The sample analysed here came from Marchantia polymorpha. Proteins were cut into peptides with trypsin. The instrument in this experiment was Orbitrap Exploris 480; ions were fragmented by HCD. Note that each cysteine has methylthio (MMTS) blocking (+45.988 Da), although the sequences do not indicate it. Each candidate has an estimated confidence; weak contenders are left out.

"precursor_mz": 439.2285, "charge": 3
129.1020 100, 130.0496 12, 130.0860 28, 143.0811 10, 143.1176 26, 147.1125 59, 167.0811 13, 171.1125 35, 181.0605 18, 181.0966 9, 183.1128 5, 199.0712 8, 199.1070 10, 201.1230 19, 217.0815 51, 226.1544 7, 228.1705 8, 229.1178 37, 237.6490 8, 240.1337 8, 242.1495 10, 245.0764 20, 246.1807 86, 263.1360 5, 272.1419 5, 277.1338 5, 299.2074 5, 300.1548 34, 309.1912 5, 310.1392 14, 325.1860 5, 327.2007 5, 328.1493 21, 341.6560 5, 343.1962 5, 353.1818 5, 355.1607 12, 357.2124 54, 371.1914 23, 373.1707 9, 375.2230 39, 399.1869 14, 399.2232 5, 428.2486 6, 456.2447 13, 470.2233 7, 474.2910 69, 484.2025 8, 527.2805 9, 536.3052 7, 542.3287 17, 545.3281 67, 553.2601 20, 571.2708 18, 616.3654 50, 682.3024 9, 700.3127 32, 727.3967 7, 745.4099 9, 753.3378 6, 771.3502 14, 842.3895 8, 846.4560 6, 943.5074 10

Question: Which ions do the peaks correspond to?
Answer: y1 = 147.1125, y2 = 246.1807, y3 = 375.2230, y4 = 474.2910, y4++ = 237.6490, y5 = 545.3281, y6 = 616.3654, y7 = 745.4099, y8 = 846.4560, y9 = 943.5074, y10++ = 536.3052, b2 = 245.0764, b3 = 373.1707, b4 = 470.2233, b5 = 571.2708, b6 = 700.3127, b7 = 771.3502, b8 = 842.3895, y1-H2O = 129.1020, y1-NH3 = 130.0860, y2-H2O = 228.1705, y3-H2O = 357.2124, y7-H2O = 727.3967, b3-H2O = 355.1607, b5-H2O = 553.2601, b5-H2O++ = 277.1338, b6-H2O = 682.3024, b6-H2O++ = 341.6560, b7-H2O = 753.3378, a2 = 217.0815, int. AA = 143.0811, int. AV-CO = 143.1176, int. AV = 171.1125, int. PT-H2O = 181.0966, int. PT = 199.1070, int. VE-CO = 201.1230, int. KP = 226.1544, int. VE = 229.1178, int. AAV = 242.1495, int. AVE = 300.1548, int. KPT-H2O = 309.1912, int. PTE-H2O = 310.1392, int. KPT = 327.2007, int. PTE = 328.1493, int. EAAV = 371.1914, int. PTEA = 399.1869, int. AVEV = 399.2232, int. EKPT = 456.2447

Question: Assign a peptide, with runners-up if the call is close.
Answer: DEKPTEAAVEVK
Posterior probability: 99%

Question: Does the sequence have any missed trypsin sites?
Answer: None present.

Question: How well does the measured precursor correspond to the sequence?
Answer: Taking 439.2295 as the calculated m/z, the error equals -2.3 ppm.

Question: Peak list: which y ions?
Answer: y1, y2, y3, y4, y5, y6, y7, y8, y9 and y10.

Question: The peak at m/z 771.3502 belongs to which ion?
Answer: That peak, m/z 771.3502, is b7: the first 7 residues (DEKPTEA), charge 1+.